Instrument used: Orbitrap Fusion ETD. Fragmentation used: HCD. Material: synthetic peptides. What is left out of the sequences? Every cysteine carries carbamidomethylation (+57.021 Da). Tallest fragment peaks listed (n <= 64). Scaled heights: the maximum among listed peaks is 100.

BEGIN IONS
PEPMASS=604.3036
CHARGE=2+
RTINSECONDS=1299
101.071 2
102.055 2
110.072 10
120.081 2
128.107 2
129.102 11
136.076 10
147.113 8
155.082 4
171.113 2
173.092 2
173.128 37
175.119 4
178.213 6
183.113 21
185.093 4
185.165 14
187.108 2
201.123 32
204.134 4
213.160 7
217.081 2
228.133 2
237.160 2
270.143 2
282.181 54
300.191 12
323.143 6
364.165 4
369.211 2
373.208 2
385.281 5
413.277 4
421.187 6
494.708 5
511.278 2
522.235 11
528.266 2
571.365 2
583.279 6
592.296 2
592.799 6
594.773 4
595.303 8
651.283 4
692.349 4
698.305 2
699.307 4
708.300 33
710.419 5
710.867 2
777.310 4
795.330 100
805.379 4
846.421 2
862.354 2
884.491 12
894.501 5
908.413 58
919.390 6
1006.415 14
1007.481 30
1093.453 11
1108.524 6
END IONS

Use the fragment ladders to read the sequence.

The precursor ion at m/z 604.3036 carries charge 2+, so its neutral mass is 1206.593 Da.

y series from the C-terminal end, starting value H2O + H+ (19.018):
y1 147.113: +128.095 = K
y2 204.134: +57.021 = G
y3 364.165: +160.031 = C(+57.02)
y4 421.187: +57.022 = G
y5 522.235: +101.048 = T
y6 651.283: +129.048 = E
y7 708.300: +57.017 = G
y8 795.330: +87.030 = S
y9 908.413: +113.083 = L/I
y10 1007.481: +99.068 = V
y11 1108.524: +101.043 = T
From the last y ion up to MH+: 99.08 = V

Stepping through the b ions from the N-terminus, beginning from a proton (1.007):
b2 201.123: +200.116 = maybe L/I + S, or T + V; order not shown
b3 300.191: +99.068 = V
b4 413.277: +113.086 = L/I

We match the spectrum to VTVISGETGCGK, calculated mass 1206.591 Da. The mass differences alone cannot distinguish L from I.

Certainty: firm
Peak annotations: 102.06: immonium E, 129.10: y1-H2O, 147.11: y1, 173.13: a2, 183.11: b2-H2O, 185.17: int VI-CO, 187.11: y2-NH3, 201.12: b2, 204.13: y2, 213.16: int VI, 282.18: b3-H2O, 300.19: b3, 364.17: y3, 385.28: a4, 413.28: b4, 421.19: y4, 522.24: y5, 595.30: p-H2O^2+, 651.28: y6, 708.30: y7, 795.33: y8, 908.41: y9, 1007.48: y10, 1108.52: y11